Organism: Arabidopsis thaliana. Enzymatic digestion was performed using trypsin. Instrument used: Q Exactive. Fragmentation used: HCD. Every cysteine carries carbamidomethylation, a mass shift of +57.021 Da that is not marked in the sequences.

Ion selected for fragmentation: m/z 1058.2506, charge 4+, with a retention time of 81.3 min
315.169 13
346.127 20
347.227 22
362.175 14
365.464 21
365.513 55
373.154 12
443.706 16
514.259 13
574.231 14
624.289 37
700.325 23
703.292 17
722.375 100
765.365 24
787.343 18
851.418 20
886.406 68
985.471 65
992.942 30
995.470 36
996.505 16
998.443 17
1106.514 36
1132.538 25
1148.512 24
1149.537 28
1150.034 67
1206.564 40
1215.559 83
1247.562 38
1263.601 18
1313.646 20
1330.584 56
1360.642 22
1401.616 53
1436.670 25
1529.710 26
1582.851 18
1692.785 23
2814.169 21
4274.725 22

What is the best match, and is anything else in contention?
VGGDGKDAWVFDIDETLLSNIEYYKAN[+0.9840]GYGSEPYDSIK, firm, 99%

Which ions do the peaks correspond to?
internal KDA = 315.169, internal DET = 346.127, y3 = 347.227, b9^2+ = 443.706, b6 = 514.259, b12^2+ = 624.289, b8 = 700.325, y6 = 722.375, y14^2+ = 765.365, y7 = 851.418, b9 = 886.406, b10 = 985.471, y17^2+ = 992.942, y9 = 995.470, y19^2+ = 1106.514, b11 = 1132.538, y20^2+ = 1150.034, y21^2+ = 1206.564, y11 = 1215.559, b12 = 1247.562, y23^2+ = 1313.646, y12 = 1330.584, b13 = 1360.642, y13 = 1401.616, y14 = 1529.710, y15 = 1692.785

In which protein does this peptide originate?
(thale cress) hypothetical protein (AT9943_LOCUS17021, A0A7G2F1H0), residues 99 to 136; it is shared, with other genes numbering 2.

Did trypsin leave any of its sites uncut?
Yes, 2; the enzyme did not cut after K6 and K25.

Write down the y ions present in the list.
y3, y6, y7, y9, y11, y12, y13, y14, y15, y17, y19, y20, y21 and y23.